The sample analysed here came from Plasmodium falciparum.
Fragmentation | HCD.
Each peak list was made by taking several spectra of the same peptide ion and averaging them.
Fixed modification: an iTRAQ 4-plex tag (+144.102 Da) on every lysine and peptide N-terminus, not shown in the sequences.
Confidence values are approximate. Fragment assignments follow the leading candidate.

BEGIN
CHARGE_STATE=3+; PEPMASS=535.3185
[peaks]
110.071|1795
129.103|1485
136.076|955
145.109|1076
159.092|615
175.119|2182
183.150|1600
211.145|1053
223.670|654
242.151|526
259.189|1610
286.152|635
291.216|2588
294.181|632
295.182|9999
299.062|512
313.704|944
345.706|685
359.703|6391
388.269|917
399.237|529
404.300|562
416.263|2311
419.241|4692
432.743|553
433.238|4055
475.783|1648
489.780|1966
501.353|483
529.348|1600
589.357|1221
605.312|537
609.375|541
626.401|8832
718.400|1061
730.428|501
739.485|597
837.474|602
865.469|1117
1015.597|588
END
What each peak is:
m/z 175.119: y1 +R
m/z 416.263: y3 +LQ
m/z 529.348: y4 +I
m/z 626.401: y5 +P
m/z 313.704: y5^2+
m/z 739.485: y6 +L
m/z 1015.597: y8 +EF
m/z 589.357: b3 +GKD
m/z 295.182: b3^2+
m/z 718.400: b4 +E
m/z 359.703: b4^2+
m/z 865.469: b5 +F
m/z 433.238: b5^2+
m/z 489.780: b6^2+ +L
m/z 286.152: y2-17
m/z 399.237: y3-17
m/z 609.375: y5-17
m/z 837.474: a5
m/z 183.150: int LP-28
m/z 211.145: int LP
m/z 242.151: int LQ
m/z 145.109: cleaved tag
What it could be:
* GKDEFLPILQR (confidence 99%)
Chemical formula: C68[13C]6H122N18[15N]2O19
Explained intensity: 70%